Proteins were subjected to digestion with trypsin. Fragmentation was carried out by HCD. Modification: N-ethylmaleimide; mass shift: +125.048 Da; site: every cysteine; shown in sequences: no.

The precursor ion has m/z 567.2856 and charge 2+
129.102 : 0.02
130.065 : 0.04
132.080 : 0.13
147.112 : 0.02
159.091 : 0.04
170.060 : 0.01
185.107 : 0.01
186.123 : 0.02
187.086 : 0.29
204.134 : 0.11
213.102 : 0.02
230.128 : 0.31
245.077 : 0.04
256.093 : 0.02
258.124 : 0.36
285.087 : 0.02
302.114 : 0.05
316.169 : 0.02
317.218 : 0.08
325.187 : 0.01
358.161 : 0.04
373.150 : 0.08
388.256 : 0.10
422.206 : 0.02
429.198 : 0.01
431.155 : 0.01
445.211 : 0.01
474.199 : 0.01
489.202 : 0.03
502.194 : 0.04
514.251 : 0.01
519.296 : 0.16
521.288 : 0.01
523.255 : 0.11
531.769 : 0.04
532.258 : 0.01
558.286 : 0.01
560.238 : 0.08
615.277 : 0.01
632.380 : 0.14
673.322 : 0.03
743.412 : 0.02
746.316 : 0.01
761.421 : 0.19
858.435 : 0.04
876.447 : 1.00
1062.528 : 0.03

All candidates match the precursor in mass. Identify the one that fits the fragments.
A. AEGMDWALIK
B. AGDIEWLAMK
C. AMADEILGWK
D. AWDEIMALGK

Answer: D

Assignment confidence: very high
Annotated peaks:
m/z 129.102: y1-H2O
m/z 147.112: y1
m/z 159.091: immonium W
m/z 186.123: y2-H2O
m/z 204.134: y2
m/z 230.128: a2
m/z 245.077: int. DE
m/z 258.124: b2
m/z 302.114: int. WD
m/z 316.169: int. IMA
m/z 317.218: y3
m/z 358.161: int. DEI
m/z 373.150: b3
m/z 388.256: y4
m/z 431.155: int. WDE
m/z 445.211: int. EIMA
m/z 474.199: a4
m/z 489.202: int. DEIM
m/z 502.194: b4
m/z 519.296: y5
m/z 523.255: y9-NH3++
m/z 531.769: y9++
m/z 558.286: p-H2O++
m/z 615.277: b5
m/z 632.380: y6
m/z 743.412: y7-H2O
m/z 746.316: b6
m/z 761.421: y7
m/z 858.435: y8-H2O
m/z 876.447: y8
m/z 1062.528: y9